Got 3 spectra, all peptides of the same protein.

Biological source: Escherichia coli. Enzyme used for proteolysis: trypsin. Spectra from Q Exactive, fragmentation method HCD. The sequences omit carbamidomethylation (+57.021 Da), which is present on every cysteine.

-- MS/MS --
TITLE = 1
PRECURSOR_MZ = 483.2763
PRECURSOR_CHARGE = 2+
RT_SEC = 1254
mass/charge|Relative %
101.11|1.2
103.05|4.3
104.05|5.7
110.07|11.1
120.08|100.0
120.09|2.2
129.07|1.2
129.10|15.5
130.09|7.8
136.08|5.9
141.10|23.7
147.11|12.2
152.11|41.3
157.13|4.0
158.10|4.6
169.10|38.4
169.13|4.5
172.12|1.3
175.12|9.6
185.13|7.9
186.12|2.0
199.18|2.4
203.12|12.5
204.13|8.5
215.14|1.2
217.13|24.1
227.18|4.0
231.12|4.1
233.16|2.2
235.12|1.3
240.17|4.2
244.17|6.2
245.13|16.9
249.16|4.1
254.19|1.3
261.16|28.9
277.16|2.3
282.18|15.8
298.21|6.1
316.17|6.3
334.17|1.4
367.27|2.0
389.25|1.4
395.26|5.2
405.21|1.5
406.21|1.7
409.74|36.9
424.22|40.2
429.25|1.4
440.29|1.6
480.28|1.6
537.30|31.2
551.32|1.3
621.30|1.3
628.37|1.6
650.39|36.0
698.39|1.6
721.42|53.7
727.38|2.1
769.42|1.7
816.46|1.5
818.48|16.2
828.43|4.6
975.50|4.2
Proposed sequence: FPAIIYGGK (confidence 99%)
Labelled peaks: 101.11 is Imm-K; 120.08 is Imm-F; 129.10 is y1-H2O; 130.09 is y1-NH3; 136.08 is Imm-Y; 141.10 is int. PA-CO; 147.11 is y1; 157.13 is int. AI-CO; 169.10 is int. PA; 185.13 is int. AI; 186.12 is y2-H2O; 199.18 is int. II-CO; 204.13 is y2; 217.13 is a2; 227.18 is int. II; 245.13 is b2; 249.16 is int. IY-CO; 261.16 is y3; 277.16 is int. IY; 282.18 is int. PAI; 298.21 is int. AII; 316.17 is b3; 334.17 is int. IYG; 395.26 is int. PAII; 406.21 is y4-H2O; 409.74 is y8²⁺; 424.22 is y4; 429.25 is b4; 537.30 is y5; 650.39 is y6; 721.42 is y7; 818.48 is y8
Probable co-eluting peptide: MVMLFTNSHTIR, 3+, precursor 483.92. Ions: 175.12 is y1; 231.12 is b2; 389.25 is y3; 727.38 is y6; 828.43 is y7; 975.50 is y8

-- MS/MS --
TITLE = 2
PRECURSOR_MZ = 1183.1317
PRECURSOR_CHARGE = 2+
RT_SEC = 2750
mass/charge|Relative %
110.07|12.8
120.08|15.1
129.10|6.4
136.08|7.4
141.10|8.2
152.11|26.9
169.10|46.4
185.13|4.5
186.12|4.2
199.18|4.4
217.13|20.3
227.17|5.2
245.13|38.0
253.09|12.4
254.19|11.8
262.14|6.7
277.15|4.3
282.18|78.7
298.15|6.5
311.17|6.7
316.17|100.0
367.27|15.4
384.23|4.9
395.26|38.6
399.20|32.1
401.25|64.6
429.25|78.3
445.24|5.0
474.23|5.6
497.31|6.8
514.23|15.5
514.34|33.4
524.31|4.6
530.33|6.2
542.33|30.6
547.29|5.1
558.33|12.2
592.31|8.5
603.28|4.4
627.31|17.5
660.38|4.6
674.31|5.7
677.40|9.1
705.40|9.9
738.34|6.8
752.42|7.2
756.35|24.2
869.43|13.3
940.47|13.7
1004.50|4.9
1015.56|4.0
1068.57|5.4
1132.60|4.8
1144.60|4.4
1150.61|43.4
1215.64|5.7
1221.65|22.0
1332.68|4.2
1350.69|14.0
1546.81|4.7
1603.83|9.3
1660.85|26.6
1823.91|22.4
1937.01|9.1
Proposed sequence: FPAIIYGGK[+68.0262]EAPLAIELDHDK (confidence 99%)
Labelled peaks: 110.07 is Imm-H; 120.08 is Imm-F; 129.10 is y1-H2O; 136.08 is Imm-Y; 141.10 is int. PA-CO; 169.10 is int. PA; 185.13 is int. AI; 199.18 is int. II-CO; 217.13 is a2; 227.17 is int. II; 245.13 is b2; 253.09 is int. DH; 262.14 is y2; 277.15 is int. IY; 282.18 is int. PAI; 298.15 is b3-H2O; 311.17 is int. GGK[+68.0262]; 316.17 is b3; 395.26 is int. PAII; 399.20 is y3; 401.25 is a4; 429.25 is b4; 474.23 is int. YGGK[+68.0262]; 514.23 is y4; 514.34 is a5; 524.31 is int. PLAIE; 542.33 is b5; 558.33 is int. PAIIY; 627.31 is y5; 677.40 is a6; 705.40 is b6; 738.34 is y6-H2O; 756.35 is y6; 869.43 is y7; 940.47 is y8; 1015.56 is b9; 1132.60 is y10-H2O; 1144.60 is b10; 1150.61 is y10; 1215.64 is b11; 1221.65 is y11; 1332.68 is y12-H2O; 1350.69 is y12; 1546.81 is y13; 1603.83 is y14; 1660.85 is y15; 1823.91 is y16; 1937.01 is y17

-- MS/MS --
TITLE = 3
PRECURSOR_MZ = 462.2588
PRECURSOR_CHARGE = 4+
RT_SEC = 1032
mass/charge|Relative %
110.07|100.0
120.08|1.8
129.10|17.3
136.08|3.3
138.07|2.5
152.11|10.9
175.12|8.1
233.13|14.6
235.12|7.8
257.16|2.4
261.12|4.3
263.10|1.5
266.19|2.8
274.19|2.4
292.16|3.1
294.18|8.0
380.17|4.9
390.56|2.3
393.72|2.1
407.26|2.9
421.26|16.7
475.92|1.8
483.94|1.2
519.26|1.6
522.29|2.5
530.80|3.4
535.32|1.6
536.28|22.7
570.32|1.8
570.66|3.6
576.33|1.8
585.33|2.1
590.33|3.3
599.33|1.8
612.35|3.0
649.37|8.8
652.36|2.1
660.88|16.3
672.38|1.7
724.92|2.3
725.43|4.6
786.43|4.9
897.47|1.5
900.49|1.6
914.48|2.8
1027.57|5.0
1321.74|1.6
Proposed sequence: HPYKPK[+68.0262]LQHIDFVR (confidence 99%)
Labelled peaks: 110.07 is Imm-H; 120.08 is Imm-F; 136.08 is Imm-Y; 175.12 is y1; 233.13 is int. PY-CO; 235.12 is b2; 257.16 is y2-NH3; 261.12 is int. PY; 263.10 is int. DF; 266.19 is int. PK[+68.0262]-CO; 274.19 is y2; 292.16 is int. YK; 294.18 is int. PK[+68.0262]; 380.17 is b3-H2O; 393.72 is y6²⁺; 407.26 is int. PK[+68.0262]L; 421.26 is y3; 475.92 is b11³⁺; 519.26 is y4-NH3; 522.29 is b8-NH3²⁺; 530.80 is b8²⁺; 535.32 is int. PK[+68.0262]LQ; 536.28 is y4; 570.32 is y13³⁺; 570.66 is y13³⁺ 13C; 590.33 is b9-H2O²⁺; 599.33 is b9²⁺; 612.35 is y9²⁺; 649.37 is y5; 652.36 is y10-NH3²⁺; 660.88 is y10²⁺; 672.38 is int. PK[+68.0262]LQH; 724.92 is y11²⁺; 786.43 is y6; 897.47 is y7-NH3; 914.48 is y7; 1027.57 is y8

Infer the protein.
Large ribosomal subunit protein bL25 (rplY, Q8XE69).

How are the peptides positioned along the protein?
FPAIIYGGK (26-34), FPAIIYGGKEAPLAIELDHDK (26-46), HPYKPKLQHIDFVR (80-93).

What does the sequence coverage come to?
A total of 35 of 94 residues (37%).